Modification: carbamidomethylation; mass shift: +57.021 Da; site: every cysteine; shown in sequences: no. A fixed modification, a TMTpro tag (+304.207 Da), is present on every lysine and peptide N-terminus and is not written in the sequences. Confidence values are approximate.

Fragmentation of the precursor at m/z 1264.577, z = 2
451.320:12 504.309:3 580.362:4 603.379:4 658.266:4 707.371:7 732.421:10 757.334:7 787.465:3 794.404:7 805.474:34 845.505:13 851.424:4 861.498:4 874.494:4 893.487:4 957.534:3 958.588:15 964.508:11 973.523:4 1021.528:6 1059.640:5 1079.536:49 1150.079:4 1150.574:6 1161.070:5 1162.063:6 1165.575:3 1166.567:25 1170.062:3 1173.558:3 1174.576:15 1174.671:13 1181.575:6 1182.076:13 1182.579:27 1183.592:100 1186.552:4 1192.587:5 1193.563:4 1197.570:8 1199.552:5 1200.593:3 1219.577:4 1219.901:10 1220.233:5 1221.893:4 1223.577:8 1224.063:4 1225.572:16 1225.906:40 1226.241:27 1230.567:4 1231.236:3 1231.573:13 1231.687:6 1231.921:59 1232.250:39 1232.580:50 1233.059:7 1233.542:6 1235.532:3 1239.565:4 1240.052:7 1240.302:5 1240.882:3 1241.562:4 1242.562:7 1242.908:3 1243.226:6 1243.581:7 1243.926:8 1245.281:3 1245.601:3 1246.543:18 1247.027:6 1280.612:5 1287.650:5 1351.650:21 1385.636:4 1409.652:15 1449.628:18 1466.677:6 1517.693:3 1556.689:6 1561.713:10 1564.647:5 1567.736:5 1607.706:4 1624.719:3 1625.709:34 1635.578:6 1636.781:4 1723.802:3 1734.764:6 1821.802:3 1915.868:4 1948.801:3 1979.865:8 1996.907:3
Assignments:
| m/z | ion |
|---|---|
| 451.320 | y1+ +K |
| 580.362 | y2+ +E |
| 805.474 | y4+ +PQ |
| 1449.628 | y9+ |
| 1564.647 | y10+ +D |
| 1734.764 | y12+ +GL |
| 1821.802 | y13+ +S |
| 707.371 | b3+ +ECL |
| 794.404 | b4+ +S |
| 851.424 | b5+ +G |
| 964.508 | b6+ +L |
| 1079.536 | b7+ +D |
| 1166.567 | b8+ +S |
| 1280.612 | b9+ +N |
| 1409.652 | b10+ +E |
| 1556.689 | b11+ +M(+15.99) |
| 1948.801 | b14+ +S(+79.97)PQ |
| 787.465 | y4-H2O+ |
| 874.494 | y5-H3PO4+ |
| 1021.528 | y6-H3PO4+ |
| 1150.574 | y7-H3PO4+ |
| 1351.650 | y9-H3PO4+ |
| 1466.677 | y10-H3PO4+ |
| 1636.781 | y12-H3PO4+ |
| 1723.802 | y13-H3PO4+ |
| 1625.709 | b12-H3PO4+ |
| 1979.865 | b15-H3PO4+ |
| 1232.580 | parent-CH4SO++ |
Top hit: ECLSGLDSNEM(+15.99)S(+79.97)PQEK [99%]
Mods: oxidation on M11 and phosphorylation on S12
Intensity explained: 34%
Bonds covered: 12 of 15
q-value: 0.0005
Source protein: HEAT repeat-containing protein 3 (Heatr3, Q8BQM4)
Residues: 133-148
Organism: Mus musculus

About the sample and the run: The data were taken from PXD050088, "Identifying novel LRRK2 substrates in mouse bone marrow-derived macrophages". The analysed material came from Mus musculus. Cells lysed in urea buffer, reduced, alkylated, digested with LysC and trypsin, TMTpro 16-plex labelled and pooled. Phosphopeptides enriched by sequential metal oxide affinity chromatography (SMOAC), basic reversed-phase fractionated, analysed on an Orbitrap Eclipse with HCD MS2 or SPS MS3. Experimental condition: material: bone marrow-derived macrophages. The peptides result from digestion with trypsin. Mass spectrometer: Orbitrap Eclipse. Fragmentation method: CID.